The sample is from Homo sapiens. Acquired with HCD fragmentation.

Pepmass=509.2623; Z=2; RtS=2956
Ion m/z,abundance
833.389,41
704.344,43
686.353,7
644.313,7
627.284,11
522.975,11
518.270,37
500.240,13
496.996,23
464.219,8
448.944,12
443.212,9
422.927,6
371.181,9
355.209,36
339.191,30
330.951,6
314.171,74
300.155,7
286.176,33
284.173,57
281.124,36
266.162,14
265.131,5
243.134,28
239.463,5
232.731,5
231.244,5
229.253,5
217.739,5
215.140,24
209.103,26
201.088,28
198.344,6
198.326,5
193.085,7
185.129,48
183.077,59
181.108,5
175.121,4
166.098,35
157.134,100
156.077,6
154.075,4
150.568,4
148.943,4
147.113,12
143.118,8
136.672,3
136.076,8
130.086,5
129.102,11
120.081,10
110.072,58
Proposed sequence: ALEWYAHK
Match confidence: 0.99
Other candidates: n/a
Chemical formula: C49H68N12O12
Calculated monoisotopic mass: 1016.5080 Da
Bond coverage: 6 of 7
Source protein: Acyl-coenzyme A thioesterase MBLAC2 (MBLAC2, Q68D91)
Residues: 3-10
Protein's organism: Homo sapiens
Neutral mass: 1016.510 Da
Residues the ladder does not order: A1-L2
Assignments: 147.113: y1 | 284.173: y2 | 355.209: y3 | 518.270: y4 | 704.344: y5 | 833.389: y6 | 185.129: b2 | 314.171: b3 | 129.102: y1-H2O | 130.086: y1-NH3 | 266.162: y2-H2O | 157.134: a2 | 286.176: a3 | 181.108: internal-AH-CO | 209.103: internal-AH | 215.140: internal-LE-CO | 243.134: internal-LE | 110.072: imm(H) | 136.076: imm(Y)